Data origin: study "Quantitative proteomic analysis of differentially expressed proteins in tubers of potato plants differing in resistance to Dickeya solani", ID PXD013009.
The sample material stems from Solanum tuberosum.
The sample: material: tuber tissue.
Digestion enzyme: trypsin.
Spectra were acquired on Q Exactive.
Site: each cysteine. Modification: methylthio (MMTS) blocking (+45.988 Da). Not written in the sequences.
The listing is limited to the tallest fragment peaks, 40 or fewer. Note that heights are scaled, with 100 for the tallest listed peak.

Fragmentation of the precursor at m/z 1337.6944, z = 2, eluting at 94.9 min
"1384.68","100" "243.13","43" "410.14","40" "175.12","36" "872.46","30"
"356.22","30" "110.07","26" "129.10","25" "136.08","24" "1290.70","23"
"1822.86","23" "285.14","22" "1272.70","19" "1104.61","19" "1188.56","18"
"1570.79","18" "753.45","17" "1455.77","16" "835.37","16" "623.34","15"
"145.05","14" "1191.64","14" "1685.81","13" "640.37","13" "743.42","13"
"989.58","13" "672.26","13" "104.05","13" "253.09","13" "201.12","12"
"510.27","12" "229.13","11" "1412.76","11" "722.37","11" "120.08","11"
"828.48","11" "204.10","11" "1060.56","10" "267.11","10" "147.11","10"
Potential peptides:
* LEIIGNLVHDSVPVSNDEANNAVVR - 99%
Formula: C114H188N34O40
Error: +0.8 ppm
Matched intensity: 60%
Backbone bonds with an ion: 13 of 24
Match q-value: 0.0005
Protein: serine--tRNA ligase (KY290_002578, A0ABQ7WQG5)
Taxon: Solanum tuberosum
Observed mass: 2673.374 Da
Stretches of unproven order: L1-E2, I4-N6, P13-V14, S15-D17, A19-V24
Interpreted peaks:
Imm-H	110.07
y(1)	175.12
b(2)	243.13
b(3)	356.22
b(6)-NH3	623.34
b(6)	640.37
y(7)	743.42
b(7)	753.45
y(8)	872.46
b(9)	989.58
b(10)	1104.61
y(11)	1188.56
b(11)	1191.64
b(12)-H2O	1272.70
b(12)	1290.70
y(13)	1384.68
y(15)	1570.79
y(16)	1685.81
y(17)	1822.86